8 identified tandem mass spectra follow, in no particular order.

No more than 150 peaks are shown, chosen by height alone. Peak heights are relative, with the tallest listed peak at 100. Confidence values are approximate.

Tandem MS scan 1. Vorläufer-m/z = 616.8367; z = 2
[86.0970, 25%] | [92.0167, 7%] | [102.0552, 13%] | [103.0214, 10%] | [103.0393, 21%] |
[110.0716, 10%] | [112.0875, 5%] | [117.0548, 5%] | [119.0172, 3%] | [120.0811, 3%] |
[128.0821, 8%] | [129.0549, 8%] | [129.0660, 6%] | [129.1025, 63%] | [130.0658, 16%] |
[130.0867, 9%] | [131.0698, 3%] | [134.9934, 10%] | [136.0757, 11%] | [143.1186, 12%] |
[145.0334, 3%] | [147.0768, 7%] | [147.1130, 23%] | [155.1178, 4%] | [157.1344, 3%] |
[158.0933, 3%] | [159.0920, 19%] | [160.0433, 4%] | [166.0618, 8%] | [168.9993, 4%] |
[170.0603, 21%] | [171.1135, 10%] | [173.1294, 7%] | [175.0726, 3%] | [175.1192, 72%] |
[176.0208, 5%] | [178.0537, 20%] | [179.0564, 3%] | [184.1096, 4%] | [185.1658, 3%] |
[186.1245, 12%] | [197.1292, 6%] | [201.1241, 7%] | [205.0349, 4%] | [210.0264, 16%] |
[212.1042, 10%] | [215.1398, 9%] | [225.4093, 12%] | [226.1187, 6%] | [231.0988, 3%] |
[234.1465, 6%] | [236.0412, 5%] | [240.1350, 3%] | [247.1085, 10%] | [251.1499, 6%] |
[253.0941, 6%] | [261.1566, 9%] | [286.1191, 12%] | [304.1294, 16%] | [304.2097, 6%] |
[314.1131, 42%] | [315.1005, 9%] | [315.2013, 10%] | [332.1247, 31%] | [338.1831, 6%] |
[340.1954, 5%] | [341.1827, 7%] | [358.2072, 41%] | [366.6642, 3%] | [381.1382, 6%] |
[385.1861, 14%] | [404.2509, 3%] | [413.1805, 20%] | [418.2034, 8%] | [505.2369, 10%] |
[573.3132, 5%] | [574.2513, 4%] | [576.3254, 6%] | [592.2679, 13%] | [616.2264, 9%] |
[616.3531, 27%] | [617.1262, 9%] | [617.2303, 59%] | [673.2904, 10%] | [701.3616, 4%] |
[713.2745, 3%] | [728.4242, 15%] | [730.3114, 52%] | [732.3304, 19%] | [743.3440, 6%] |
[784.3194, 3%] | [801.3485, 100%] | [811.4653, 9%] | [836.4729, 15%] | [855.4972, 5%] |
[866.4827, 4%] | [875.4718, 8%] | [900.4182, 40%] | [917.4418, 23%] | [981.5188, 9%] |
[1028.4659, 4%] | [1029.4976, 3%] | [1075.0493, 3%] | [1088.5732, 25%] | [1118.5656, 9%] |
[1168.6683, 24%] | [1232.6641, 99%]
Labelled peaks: Imm-L/I = 86.10; y1-H2O = 129.10; y1-NH3 = 130.09; y1 = 147.11; b2 = 186.12; y2 = 261.16; y3-H2O = 340.20; y3-NH3 = 341.18; y3 = 358.21; y4 = 505.24; b7 = 728.42; b8-CH4SO = 811.47; y8-CH4SO = 855.50; b8 = 875.47; p = 1232.66
Rank 1: KGQSTLLM(ox)PNK, 90%
Backbone bonds with an ion: 5 of 10
Species: Saccharomyces cerevisiae
Precursor neutral mass: 1231.659 Da

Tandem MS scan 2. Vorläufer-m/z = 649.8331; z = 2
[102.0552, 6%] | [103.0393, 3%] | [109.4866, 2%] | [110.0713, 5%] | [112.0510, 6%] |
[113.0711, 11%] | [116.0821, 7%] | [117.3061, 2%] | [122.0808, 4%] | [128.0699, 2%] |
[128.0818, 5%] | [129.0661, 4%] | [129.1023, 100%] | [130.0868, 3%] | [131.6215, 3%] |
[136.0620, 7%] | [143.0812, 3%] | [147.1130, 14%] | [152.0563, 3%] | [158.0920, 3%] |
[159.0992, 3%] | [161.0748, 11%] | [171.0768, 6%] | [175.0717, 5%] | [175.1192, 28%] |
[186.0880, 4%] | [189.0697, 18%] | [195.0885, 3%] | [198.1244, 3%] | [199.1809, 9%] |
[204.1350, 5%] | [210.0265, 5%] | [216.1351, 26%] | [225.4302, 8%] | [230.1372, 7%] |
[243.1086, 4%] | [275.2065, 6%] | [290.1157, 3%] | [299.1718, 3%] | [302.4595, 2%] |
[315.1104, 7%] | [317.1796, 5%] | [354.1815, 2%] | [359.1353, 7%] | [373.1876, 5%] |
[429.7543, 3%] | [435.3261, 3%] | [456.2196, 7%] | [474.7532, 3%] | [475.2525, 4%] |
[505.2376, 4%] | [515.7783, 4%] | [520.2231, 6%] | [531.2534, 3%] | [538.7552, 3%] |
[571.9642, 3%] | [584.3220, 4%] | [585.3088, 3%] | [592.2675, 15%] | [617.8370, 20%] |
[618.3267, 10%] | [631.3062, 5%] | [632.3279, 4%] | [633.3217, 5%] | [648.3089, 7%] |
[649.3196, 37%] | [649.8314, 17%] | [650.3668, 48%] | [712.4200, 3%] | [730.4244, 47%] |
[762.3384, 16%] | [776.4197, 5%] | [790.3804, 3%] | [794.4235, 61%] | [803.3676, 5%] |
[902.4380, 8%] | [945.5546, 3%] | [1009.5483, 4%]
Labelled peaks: y1-H2O = 129.10; y1-NH3 = 130.09; y1 = 147.11; a2 = 161.07; b2 = 189.07; y2 = 275.21; b3 = 290.12; internal TSK-H2O = 299.17; internal TSK = 317.18; b4-H2O = 359.14; internal PAGF = 373.19; b5 = 505.24; internal PAGFM(ox) = 520.22; p-CH4SO(2+) = 617.84; p(2+) = 649.83; y7-CH4SO = 730.42; y7 = 794.42; y9-CH4SO = 945.55; y9 = 1009.55
Rank 1: GMTSKPAGFM(ox)KK, 90%
Backbone bonds with an ion: 5 of 11
Species: Saccharomyces cerevisiae
Precursor neutral mass: 1297.652 Da

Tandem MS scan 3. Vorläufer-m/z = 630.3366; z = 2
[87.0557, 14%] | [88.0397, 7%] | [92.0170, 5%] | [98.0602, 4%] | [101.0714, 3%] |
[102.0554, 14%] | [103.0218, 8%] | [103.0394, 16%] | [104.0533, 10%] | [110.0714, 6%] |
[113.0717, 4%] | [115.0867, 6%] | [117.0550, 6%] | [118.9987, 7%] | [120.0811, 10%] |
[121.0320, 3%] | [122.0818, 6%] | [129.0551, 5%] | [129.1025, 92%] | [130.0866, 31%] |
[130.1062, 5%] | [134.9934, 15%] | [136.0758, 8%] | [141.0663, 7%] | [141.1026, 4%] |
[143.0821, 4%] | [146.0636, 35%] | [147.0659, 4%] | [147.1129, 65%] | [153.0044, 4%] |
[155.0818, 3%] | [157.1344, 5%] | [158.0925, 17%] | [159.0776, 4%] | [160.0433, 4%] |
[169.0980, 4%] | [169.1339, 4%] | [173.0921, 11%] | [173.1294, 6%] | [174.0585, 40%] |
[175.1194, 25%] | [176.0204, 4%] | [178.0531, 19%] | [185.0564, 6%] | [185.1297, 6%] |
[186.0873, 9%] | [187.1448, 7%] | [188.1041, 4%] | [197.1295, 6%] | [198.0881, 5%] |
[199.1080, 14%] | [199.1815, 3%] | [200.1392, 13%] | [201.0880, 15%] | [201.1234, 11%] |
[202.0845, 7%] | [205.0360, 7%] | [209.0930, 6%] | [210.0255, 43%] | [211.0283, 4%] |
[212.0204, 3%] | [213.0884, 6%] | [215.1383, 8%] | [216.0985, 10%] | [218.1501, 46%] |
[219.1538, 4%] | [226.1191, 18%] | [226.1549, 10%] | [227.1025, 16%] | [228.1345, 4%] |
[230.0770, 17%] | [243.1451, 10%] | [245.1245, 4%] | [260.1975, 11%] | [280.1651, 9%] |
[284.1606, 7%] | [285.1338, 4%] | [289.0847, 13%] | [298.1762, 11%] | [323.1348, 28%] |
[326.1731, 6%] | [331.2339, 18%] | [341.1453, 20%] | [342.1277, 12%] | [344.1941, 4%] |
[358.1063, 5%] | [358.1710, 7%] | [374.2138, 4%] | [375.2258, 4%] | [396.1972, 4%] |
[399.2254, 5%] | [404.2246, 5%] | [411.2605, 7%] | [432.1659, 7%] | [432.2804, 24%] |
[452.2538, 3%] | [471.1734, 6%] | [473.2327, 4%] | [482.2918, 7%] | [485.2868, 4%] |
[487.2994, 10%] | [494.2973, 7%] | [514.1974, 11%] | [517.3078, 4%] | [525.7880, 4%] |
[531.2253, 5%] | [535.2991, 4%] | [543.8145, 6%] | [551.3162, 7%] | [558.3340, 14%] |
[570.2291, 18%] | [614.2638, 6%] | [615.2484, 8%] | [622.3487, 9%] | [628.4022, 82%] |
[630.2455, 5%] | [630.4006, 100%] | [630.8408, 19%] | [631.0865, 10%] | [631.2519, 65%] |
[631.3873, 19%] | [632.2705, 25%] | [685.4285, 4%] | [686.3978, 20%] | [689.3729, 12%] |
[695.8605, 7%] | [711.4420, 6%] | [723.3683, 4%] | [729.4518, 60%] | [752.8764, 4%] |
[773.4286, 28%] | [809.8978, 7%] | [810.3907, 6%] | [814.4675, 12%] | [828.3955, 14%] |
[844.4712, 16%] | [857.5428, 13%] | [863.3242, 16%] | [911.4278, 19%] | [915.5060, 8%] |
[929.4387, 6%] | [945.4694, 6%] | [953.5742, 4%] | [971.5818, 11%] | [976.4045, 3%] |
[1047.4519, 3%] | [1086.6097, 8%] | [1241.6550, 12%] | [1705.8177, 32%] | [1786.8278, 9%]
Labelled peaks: Imm-N = 87.06; Imm-D = 88.04; Imm-M = 104.05; y1-H2O = 129.10; y1-NH3 = 130.09; y1-H2O M+1 = 130.11; a1 = 146.06; a1 M+1 = 147.07; y1 = 147.11; b1 = 174.06; y2-H2O = 200.14; y2-NH3 = 201.12; y2 = 218.15; y2 M+1 = 219.15; internal TPV-H2O = 280.17; b2 = 289.08; internal TPV = 298.18; y3 = 331.23; internal NKT = 344.19; internal DNK = 358.17; internal TPVT = 399.23; internal PVTL = 411.26; y4 = 432.28; b4-NH3 = 514.20; b4 = 531.23; y10-NH3(2+) = 535.30; y10(2+) = 543.81; b5-H2O = 614.26; b5-NH3 = 615.25; y6 = 628.40; b5 = 632.27; y7-H2O = 711.44; y7 = 729.45; b7 = 828.40; y8 = 857.54; b8-H2O = 911.43; b8 = 929.44; y9-H2O = 953.57; y9 = 971.58; y10 = 1086.61
Rank 1: (ac)-MDNKTPVTLAK, 99%
Backbone bonds with an ion: 9 of 10
Species: Saccharomyces cerevisiae
Precursor neutral mass: 1258.659 Da

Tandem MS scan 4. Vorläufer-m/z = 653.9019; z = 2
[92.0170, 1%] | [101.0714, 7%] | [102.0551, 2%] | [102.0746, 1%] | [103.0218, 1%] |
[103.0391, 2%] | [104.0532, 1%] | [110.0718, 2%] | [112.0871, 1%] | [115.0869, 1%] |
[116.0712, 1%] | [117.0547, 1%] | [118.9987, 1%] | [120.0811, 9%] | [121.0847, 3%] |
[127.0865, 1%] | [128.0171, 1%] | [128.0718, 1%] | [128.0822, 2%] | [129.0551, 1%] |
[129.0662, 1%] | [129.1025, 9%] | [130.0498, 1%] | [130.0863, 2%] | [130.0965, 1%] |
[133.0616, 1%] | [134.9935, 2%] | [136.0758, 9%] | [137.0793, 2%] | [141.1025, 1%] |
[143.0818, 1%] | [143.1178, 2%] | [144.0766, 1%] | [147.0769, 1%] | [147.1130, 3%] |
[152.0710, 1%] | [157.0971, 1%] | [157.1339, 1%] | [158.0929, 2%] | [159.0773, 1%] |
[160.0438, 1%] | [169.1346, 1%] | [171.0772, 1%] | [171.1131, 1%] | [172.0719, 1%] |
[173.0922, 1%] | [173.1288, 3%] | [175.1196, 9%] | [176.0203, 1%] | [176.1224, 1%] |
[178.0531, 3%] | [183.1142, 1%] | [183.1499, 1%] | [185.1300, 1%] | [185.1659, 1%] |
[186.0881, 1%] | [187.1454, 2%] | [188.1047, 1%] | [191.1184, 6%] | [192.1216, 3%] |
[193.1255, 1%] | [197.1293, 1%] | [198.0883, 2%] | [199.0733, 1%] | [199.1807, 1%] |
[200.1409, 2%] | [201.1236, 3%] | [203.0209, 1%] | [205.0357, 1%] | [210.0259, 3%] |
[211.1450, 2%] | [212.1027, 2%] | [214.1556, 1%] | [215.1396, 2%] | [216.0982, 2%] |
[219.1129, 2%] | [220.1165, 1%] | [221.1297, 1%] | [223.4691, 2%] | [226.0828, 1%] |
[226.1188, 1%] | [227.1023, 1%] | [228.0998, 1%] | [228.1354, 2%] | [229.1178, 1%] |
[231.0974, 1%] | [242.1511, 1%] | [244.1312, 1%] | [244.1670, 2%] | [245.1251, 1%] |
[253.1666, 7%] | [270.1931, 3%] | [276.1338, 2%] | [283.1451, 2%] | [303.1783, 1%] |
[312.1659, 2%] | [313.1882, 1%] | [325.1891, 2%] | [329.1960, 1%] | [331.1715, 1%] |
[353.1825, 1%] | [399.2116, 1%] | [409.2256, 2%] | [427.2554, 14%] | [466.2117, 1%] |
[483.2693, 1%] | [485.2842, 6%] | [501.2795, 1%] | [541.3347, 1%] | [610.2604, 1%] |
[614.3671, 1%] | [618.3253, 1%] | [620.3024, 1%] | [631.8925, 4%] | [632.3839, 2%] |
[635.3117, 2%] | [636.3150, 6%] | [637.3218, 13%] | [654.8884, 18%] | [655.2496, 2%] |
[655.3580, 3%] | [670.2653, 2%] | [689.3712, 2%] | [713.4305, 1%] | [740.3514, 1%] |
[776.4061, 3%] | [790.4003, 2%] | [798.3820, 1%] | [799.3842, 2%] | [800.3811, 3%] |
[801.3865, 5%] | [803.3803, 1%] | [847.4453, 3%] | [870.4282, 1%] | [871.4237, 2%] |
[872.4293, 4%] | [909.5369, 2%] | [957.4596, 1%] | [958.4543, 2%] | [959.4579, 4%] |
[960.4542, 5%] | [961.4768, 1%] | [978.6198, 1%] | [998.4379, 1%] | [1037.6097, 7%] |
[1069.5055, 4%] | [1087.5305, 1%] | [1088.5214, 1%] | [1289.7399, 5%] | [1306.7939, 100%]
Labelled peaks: Imm-R-NH3 = 112.09; y1-NH3 = 158.09; y1 = 175.12; y1 M+1 = 176.12; b2-NH3 = 253.17; b2 = 270.19; y3-NH3 = 312.17; y3 = 329.20; y5-H2O = 483.27; y5 = 501.28; y6 = 614.37; y7 = 713.43; b9 = 978.62; y10 = 1037.61; p = 1306.79
Rank 1: LRPNIVIATPGR, 90%
Backbone bonds with an ion: 6 of 11
Species: Saccharomyces cerevisiae
Precursor neutral mass: 1305.789 Da

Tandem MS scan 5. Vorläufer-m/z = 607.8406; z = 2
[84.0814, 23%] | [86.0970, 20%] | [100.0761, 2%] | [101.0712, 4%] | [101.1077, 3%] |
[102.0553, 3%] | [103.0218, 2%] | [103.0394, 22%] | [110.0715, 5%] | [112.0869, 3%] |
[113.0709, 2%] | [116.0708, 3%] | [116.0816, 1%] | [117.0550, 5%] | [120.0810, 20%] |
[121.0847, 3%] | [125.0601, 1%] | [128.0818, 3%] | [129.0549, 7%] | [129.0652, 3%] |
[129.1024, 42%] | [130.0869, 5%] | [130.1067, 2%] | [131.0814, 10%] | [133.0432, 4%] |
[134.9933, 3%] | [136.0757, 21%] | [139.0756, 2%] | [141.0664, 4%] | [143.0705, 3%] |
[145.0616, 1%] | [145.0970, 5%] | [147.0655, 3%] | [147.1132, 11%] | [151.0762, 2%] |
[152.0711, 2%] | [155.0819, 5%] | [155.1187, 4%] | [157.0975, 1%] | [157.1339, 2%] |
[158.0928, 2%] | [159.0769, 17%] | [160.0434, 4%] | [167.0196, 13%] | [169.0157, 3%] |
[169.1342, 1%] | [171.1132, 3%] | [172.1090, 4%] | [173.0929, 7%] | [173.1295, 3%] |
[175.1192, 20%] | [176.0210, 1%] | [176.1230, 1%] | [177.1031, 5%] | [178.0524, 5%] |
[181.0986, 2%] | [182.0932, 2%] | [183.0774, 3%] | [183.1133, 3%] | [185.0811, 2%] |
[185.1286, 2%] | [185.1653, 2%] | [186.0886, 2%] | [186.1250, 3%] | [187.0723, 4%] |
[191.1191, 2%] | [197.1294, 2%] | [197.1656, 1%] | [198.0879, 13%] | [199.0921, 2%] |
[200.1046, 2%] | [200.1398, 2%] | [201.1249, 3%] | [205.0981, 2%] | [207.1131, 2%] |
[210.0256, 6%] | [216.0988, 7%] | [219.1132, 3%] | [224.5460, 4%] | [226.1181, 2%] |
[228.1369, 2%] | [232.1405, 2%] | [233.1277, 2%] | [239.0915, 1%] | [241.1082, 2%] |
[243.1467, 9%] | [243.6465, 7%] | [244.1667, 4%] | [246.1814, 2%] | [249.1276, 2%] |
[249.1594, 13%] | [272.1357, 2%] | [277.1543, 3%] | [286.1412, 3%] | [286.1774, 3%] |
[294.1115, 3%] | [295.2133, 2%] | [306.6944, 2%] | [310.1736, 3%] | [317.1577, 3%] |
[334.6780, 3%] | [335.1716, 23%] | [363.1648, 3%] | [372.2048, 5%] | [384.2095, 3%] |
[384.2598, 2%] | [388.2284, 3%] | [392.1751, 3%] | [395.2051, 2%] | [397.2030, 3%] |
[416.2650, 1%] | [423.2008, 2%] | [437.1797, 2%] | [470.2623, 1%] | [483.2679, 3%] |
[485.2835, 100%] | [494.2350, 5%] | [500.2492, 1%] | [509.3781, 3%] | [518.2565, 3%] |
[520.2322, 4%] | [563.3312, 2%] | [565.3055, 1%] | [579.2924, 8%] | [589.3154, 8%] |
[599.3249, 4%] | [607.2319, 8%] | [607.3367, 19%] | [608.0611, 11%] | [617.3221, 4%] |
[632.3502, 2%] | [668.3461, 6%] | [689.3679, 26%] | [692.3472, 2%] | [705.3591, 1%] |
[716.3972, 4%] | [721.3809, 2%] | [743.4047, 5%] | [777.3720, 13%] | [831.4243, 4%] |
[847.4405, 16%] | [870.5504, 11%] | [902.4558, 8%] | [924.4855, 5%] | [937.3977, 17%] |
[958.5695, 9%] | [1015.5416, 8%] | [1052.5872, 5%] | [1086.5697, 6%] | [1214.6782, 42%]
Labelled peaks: Imm-K-NH3 = 84.08; Imm-L/I = 86.10; Imm-Q = 101.07; a1 = 101.11; y1-H2O = 129.10; y1-NH3 = 130.09; y1-H2O M+1 = 130.11; y1 = 147.11; b2-NH3 = 183.11; b2 = 200.14; b3-H2O = 295.21; b4 = 384.26; y4-H2O = 500.25; y4 = 518.26; p-NH3(2+) = 599.32; y5 = 617.32; y6 = 716.40; y7 = 831.42; y8 = 902.46; y9 = 1015.54; y10 = 1086.57; p = 1214.68
Rank 1: KALADVVQQDK, 90%
Backbone bonds with an ion: 8 of 10
Species: Saccharomyces cerevisiae
Precursor neutral mass: 1213.667 Da

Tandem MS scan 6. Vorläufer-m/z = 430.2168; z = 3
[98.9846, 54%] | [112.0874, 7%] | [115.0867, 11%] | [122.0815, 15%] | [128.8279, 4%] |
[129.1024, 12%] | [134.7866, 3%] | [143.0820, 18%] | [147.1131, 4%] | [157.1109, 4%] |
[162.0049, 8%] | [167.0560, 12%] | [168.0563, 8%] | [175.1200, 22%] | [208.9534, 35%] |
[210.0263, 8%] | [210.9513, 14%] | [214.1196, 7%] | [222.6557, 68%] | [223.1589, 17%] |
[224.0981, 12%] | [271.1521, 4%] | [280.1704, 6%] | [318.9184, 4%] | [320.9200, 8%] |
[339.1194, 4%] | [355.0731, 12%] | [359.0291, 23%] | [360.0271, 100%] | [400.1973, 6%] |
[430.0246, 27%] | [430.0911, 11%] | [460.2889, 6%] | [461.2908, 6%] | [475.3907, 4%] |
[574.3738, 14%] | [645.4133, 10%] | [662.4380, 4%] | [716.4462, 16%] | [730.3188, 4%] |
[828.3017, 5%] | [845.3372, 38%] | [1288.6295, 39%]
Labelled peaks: Imm-R-NH3 = 112.09; y1-H2O = 157.11; y1 = 175.12; y3(2+) = 222.66; y3(2+) M+1 = 223.16; b2 = 271.15; y4(2+) = 280.17; b3 = 400.20; b6 = 730.32; b7-NH3 = 828.30; b7 = 845.34
Rank 1: RNESNEDIRR, 99%
Backbone bonds with an ion: 5 of 9
Species: Saccharomyces cerevisiae
Precursor neutral mass: 1287.629 Da

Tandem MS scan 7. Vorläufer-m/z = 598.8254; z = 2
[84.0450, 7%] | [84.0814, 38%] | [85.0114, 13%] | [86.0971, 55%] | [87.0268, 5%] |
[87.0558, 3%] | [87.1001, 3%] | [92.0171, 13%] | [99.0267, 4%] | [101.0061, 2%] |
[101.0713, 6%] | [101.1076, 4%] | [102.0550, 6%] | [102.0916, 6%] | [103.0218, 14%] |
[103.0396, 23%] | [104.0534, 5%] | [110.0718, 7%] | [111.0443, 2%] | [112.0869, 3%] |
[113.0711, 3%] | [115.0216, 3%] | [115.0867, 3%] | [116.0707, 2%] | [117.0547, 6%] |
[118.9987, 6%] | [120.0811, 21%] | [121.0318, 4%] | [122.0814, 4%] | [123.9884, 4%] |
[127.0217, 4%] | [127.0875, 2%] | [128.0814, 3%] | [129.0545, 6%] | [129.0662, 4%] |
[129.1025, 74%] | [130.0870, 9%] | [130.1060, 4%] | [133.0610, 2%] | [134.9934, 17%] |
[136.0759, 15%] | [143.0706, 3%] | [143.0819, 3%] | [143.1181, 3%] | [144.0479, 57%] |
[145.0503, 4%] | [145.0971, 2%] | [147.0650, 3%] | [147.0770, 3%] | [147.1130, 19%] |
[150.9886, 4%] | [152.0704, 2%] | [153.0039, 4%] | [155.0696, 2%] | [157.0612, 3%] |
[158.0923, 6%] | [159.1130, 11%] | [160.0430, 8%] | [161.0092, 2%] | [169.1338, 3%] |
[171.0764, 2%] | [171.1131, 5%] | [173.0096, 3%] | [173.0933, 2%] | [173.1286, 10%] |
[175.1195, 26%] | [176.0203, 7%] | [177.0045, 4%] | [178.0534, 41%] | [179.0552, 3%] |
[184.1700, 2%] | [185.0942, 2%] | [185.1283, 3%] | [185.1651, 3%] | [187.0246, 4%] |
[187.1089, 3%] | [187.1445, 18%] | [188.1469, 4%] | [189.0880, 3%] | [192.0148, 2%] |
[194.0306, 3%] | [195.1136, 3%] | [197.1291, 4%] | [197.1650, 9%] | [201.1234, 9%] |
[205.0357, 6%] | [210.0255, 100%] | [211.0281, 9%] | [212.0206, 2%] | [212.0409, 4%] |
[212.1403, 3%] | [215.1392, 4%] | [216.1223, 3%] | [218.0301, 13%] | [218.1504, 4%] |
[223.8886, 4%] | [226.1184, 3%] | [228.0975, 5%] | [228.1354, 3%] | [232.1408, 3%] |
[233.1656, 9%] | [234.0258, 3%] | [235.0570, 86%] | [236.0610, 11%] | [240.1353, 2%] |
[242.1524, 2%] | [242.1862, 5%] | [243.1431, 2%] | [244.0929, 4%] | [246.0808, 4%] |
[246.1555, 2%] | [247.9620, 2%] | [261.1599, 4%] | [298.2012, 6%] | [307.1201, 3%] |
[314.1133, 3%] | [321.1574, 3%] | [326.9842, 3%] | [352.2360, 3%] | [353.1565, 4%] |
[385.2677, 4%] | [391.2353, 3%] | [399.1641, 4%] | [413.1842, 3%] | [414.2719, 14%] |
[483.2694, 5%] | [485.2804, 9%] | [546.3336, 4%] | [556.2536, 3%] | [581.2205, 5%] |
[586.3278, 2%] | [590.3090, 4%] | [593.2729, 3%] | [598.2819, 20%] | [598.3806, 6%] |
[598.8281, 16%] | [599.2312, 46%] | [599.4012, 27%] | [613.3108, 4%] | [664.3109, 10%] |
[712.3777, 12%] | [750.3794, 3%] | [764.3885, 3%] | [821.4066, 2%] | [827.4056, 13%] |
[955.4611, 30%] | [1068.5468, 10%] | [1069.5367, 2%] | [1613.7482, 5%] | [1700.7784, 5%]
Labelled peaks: Imm-Q-NH3 = 84.05; Imm-K-NH3 = 84.08; Imm-L/I = 86.10; Imm-L/I M+1 = 87.10; Imm-Q = 101.07; a1 = 101.11; Imm-R-NH3 = 112.09; Imm-F = 120.08; Imm-Y = 136.08; y1-NH3 = 158.09; y1 = 175.12; b2 = 242.19; b4(2+) = 243.14; y2-NH3 = 321.16; b3-H2O = 352.24; p-NH3(2+) = 590.31; p(2+) = 598.83; y4 = 613.31; y5 = 712.38; y6 = 827.41; y7 = 955.46; y8 = 1068.55
Rank 1: KIQDVQFYR, 99%
Backbone bonds with an ion: 6 of 8
Species: Saccharomyces cerevisiae
Precursor neutral mass: 1195.636 Da

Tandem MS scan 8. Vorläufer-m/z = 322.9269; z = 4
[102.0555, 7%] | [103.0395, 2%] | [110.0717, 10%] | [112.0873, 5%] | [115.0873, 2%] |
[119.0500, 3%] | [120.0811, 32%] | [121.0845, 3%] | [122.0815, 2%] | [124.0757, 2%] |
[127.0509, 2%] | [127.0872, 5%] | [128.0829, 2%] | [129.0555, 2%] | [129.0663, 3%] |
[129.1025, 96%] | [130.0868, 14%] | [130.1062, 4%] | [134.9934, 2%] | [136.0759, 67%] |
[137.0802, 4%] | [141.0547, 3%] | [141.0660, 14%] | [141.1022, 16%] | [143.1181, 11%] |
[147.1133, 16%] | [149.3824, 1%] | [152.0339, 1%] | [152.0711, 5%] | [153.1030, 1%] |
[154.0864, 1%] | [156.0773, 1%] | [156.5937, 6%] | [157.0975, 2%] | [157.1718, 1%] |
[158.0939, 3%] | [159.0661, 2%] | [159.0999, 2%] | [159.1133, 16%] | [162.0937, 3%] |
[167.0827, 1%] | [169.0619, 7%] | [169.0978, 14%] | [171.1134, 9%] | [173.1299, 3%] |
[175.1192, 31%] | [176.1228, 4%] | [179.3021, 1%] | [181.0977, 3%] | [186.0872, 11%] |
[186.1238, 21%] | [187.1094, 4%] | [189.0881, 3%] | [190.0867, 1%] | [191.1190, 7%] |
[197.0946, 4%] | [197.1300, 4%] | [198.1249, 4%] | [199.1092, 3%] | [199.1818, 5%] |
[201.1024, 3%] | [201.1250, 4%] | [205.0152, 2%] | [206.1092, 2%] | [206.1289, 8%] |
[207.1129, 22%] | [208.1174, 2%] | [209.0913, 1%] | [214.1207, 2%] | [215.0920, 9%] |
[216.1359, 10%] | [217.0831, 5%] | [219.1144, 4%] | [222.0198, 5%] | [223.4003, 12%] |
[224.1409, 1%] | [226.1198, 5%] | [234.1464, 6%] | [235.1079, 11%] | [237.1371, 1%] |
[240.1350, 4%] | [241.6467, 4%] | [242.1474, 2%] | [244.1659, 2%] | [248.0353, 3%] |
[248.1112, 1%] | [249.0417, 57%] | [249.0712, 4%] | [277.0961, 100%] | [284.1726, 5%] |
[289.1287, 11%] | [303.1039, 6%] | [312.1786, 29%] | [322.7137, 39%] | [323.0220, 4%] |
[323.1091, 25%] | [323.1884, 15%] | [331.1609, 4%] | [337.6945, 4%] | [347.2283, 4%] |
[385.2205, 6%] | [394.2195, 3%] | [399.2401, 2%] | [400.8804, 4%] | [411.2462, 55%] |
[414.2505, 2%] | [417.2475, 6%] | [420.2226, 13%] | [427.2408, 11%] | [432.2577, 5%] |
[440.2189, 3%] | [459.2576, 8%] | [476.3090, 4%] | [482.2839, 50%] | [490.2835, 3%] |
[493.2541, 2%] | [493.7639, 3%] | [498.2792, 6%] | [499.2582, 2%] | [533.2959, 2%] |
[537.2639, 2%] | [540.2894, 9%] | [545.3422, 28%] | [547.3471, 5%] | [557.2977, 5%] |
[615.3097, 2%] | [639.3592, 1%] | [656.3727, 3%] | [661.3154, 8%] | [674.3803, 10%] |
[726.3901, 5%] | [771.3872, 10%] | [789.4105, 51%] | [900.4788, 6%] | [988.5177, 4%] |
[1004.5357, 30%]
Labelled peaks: Imm-E = 102.06; Imm-R-NH3 = 112.09; y1-H2O = 129.10; y1-NH3 = 130.09; y1-H2O M+1 = 130.11; y1 = 147.11; a2 = 158.09; b2-NH3 = 169.06; b2 = 186.09; y5(2+) = 337.69; y3-H2O = 414.25; b8-H2O(2+) = 420.22; y3 = 432.26; y7(2+) = 459.26; y8-H2O(2+) = 493.76; y4 = 545.34; b6 = 615.31; y5-H2O = 656.37; y5 = 674.38; y6-H2O = 771.39; y6 = 789.41; y7-NH3 = 900.48; y8 = 1004.54
Rank 1: ANVSKDELREK, 99%
Backbone bonds with an ion: 8 of 10
Species: Saccharomyces cerevisiae
Precursor neutral mass: 1287.678 Da

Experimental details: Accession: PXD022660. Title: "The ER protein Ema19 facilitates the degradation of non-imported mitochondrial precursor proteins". The study's record names Chlamydomonas reinhardtii and Saccharomyces cerevisiae. Proteolysis: trypsin. Recorded on Q Exactive HF. Peaks come from MaxQuant's processed lists, in which most multiply charged fragments are given as 1+.